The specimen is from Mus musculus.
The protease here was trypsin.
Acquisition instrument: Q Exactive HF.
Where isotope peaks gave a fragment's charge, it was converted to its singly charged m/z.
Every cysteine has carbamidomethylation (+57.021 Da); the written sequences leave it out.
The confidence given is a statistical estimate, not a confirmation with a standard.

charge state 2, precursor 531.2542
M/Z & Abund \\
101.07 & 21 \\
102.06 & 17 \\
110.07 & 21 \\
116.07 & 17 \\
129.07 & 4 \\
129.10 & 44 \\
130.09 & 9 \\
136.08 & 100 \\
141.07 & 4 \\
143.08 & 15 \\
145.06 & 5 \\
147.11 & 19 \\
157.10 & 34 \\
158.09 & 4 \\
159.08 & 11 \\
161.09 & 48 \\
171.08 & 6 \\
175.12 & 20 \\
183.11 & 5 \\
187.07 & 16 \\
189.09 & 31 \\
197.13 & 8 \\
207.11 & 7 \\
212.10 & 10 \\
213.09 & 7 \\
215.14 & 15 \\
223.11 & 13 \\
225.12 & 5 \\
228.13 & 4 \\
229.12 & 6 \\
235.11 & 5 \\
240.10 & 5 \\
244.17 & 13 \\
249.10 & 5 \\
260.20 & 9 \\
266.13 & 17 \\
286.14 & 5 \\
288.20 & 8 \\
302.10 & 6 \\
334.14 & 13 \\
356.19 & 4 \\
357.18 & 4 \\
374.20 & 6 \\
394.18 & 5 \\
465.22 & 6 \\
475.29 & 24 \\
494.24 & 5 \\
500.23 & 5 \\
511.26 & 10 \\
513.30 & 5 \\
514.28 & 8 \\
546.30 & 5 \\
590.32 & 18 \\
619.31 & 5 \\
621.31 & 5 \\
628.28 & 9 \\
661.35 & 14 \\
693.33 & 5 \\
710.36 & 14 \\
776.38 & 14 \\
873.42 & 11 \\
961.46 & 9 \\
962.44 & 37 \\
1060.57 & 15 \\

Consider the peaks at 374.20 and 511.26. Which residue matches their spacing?
It works out to 137.06, which fits histidine (H) (residue mass 137.06).

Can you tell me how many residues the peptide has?
9 amino acid residues.

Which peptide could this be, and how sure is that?
- TSYAQHQQV [99%]

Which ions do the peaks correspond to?
101.07 → imm. Q
110.07 → imm. H
136.08 → imm. Y
161.09 → a(2)
171.08 → b(2)-H2O
189.09 → b(2)
228.13 → y(2)-H2O
229.12 → y(2)-NH3
334.14 → b(3)-H2O
356.19 → y(3)-H2O
357.18 → y(3)-NH3
374.20 → y(3)
394.18 → QHQ internal
465.22 → AQHQ internal
494.24 → y(4)-NH3
500.23 → YAQH internal
511.26 → y(4)
693.33 → y(6)-NH3
710.36 → y(6)
873.42 → y(7)

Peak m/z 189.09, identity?
Identity of m/z 189.09: b(2) - the first 2 residues (TS), charge 1+.

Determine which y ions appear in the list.
y3, y4, y6 and y7.

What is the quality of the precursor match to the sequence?
Calculated m/z 531.2542 implies an error of +0.1 ppm.

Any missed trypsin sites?
The peptide contains none.